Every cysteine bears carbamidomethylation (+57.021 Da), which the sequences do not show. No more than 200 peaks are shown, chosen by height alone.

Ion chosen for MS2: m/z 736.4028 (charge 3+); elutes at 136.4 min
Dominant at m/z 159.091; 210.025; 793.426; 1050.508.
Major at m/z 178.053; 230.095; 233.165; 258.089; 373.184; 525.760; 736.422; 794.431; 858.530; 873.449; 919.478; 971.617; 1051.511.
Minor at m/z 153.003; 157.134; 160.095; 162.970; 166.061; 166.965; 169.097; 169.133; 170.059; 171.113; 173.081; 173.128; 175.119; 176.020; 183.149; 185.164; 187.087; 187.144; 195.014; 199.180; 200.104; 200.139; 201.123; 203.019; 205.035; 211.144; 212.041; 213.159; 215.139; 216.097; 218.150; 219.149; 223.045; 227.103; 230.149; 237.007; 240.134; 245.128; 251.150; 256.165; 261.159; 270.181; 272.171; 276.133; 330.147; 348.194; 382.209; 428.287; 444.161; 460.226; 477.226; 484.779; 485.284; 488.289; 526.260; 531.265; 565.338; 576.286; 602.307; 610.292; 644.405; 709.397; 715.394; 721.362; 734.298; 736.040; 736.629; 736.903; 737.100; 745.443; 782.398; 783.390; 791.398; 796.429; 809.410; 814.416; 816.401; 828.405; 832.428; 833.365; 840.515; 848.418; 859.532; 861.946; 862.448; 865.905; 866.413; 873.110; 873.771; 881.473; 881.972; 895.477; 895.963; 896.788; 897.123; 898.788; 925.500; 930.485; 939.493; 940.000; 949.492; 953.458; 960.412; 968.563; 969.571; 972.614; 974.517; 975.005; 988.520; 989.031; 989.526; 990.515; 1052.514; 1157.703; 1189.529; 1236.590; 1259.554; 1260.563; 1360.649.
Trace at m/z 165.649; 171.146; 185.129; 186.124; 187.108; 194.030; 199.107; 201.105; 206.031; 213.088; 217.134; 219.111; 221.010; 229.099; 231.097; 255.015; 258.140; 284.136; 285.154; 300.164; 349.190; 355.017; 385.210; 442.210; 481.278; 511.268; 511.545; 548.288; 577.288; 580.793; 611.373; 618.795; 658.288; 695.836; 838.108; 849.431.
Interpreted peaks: 218.150 y(2) +AK; 565.338 y(5) +TFV; 793.426 y(7) +PM; 953.458 y(8) +C; 477.226 y(8)++; 1050.508 y(9) +P; 525.760 y(9)++; 1236.590 y(10) +W; 618.795 y(10)++; 782.398 y(13)++ +TLL; 230.149 b(2) +TK; 644.405 b(6); 745.443 b(7) +T; 858.530 b(8) +L; 971.617 b(9) +L; 1157.703 b(10) +W; 200.139 y(2)-H2O; 201.123 y(2)-NH3; 610.292 y(10)-NH3++; 840.515 b(8)-H2O; 330.147 int(PMT); 348.194 int(TFV); 576.286 int(PMTFV); 734.298 int(PCPMTF); 159.091 immonium W; 160.095 immonium W isotope; 526.260 y(9)++ isotope; 577.288 int(PMTFV) isotope; 794.431 y(7) isotope; 859.532 b(8) isotope; 972.614 b(9) isotope; 1051.511 y(9) isotope; 1052.514 y(9) 2nd isotope
Proposed peptide: TKLSTLTLLWPCPMTFVAK 0.98
Theoretical neutral mass: 2206.1894 Da
Precursor mass error: -1.3 ppm
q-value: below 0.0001
Source protein: ATP-dependent RNA helicase DHX30 (DHX30, Q7L2E3)
Residues: 275-293
Residues whose order the peaks leave open: T1-K2, L3-L6, P13-M14, T15-V17, A18-K19

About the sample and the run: The study covers Homo sapiens and Mus musculus. Proteins were digested with trypsin. Acquisition instrument: Q Exactive.